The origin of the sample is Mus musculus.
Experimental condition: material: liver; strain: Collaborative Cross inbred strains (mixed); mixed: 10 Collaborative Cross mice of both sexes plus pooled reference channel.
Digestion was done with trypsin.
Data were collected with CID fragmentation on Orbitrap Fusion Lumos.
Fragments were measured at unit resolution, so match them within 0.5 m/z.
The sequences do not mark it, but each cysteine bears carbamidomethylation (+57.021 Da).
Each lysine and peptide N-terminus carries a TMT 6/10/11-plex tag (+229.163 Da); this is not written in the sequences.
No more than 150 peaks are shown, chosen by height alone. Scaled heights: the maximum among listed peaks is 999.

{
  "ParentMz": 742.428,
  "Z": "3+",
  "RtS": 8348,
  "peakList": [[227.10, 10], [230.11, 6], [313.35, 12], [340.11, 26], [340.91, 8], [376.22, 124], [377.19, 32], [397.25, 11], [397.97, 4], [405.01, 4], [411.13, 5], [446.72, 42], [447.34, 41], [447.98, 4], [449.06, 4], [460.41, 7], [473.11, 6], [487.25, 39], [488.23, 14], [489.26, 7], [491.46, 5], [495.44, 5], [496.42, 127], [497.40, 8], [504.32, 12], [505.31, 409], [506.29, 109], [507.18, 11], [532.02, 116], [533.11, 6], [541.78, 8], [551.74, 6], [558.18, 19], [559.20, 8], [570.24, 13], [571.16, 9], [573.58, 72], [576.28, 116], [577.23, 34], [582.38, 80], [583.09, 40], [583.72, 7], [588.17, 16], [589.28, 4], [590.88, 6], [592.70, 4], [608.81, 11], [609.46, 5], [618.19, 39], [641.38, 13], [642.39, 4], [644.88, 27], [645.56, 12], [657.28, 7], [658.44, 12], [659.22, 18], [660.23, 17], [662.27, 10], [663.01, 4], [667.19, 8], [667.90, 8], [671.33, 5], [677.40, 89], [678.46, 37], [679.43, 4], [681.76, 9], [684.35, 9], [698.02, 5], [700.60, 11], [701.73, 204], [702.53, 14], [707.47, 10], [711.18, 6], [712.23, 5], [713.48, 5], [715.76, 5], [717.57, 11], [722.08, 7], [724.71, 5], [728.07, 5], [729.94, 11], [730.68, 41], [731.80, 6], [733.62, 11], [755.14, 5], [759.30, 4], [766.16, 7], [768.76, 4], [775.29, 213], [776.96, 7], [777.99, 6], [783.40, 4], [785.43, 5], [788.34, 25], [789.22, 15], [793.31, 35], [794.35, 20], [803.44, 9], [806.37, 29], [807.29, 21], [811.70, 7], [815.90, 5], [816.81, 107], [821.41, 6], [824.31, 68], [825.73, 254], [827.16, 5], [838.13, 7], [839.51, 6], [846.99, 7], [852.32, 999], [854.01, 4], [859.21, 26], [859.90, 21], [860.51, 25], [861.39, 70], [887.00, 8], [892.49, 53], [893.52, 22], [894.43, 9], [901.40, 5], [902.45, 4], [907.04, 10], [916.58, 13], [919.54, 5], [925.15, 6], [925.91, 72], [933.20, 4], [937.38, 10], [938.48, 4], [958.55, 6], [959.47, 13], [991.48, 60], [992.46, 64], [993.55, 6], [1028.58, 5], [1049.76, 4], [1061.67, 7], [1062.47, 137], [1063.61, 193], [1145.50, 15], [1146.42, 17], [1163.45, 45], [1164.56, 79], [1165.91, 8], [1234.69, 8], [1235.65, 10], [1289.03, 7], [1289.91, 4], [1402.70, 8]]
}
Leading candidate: FTIAMVVAPELFTAEK 99%
Modifications: only the fixed ones
Calculated monoisotopic mass: 2224.2583 Da
Share of listed intensity explained: 67%
Cleavages seen: 10 of 15
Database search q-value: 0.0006
Marked peaks:
| m/z | ion |
|---|---|
| 376.22 | y1 |
| 505.31 | y2 |
| 576.28 | y3 |
| 677.40 | y4 |
| 824.31 | y5 |
| 1163.45 | y8 |
| 582.38 | y8^2 |
| 793.31 | b5 |
| 892.49 | b6 |
| 991.48 | b7 |
| 496.42 | b7^2 |
| 1062.47 | b8 |
| 532.02 | b8^2 |
| 644.88 | b10^2 |
| 701.73 | b11^2 |
| 825.73 | b13^2 |
| 487.25 | y2-18 |
| 806.37 | y5-18 |
| 852.32 | b14-18^2 |
| 775.29 | b5-18 or b12^2 |
| 816.81 | b13-18^2 or b13-17^2 |
| 488.23 | y2-18 M+1 |
| 506.29 | y2 M+1 |
| 577.23 | y3 M+1 |
| 678.46 | y4 M+1 |
| 794.35 | b5 M+1 |
| 893.52 | b6 M+1 |